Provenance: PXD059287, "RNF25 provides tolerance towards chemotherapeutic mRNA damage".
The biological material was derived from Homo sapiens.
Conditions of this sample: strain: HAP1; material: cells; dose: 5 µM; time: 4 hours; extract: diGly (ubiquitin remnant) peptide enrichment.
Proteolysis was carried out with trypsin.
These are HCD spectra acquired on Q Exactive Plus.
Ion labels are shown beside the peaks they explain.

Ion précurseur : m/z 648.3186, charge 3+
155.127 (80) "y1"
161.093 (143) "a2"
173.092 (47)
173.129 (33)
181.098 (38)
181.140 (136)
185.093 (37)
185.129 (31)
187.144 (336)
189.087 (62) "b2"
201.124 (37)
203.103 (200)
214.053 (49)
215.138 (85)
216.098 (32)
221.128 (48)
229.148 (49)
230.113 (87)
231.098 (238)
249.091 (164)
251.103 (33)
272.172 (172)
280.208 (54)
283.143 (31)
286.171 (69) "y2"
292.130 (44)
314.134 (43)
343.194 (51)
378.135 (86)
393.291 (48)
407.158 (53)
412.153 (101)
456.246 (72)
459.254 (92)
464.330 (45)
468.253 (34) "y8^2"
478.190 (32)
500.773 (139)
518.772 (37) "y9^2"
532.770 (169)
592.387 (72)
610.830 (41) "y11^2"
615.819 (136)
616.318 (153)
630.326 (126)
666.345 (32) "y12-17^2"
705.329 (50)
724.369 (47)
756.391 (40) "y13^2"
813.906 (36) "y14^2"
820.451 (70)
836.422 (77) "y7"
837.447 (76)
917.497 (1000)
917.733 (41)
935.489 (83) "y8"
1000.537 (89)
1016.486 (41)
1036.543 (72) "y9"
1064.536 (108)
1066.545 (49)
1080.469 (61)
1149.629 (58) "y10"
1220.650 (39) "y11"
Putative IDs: {"TSQDYQALTVHDNLAMK[Label:13C(6)15N(2)]": 0.99}
Chemical formula: C76[13C]6H131N21[15N]2O29S
Precursor mass error: -0.3 ppm
Backbone bonds with an ion: 10 of 16
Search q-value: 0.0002
Protein match: Condensin complex subunit 3 (NCAPG, Q9BPX3)
Neutral mass: 1941.934 Da
Order not shown by the fragments: T1-S2, Y5-Q6, H11-A15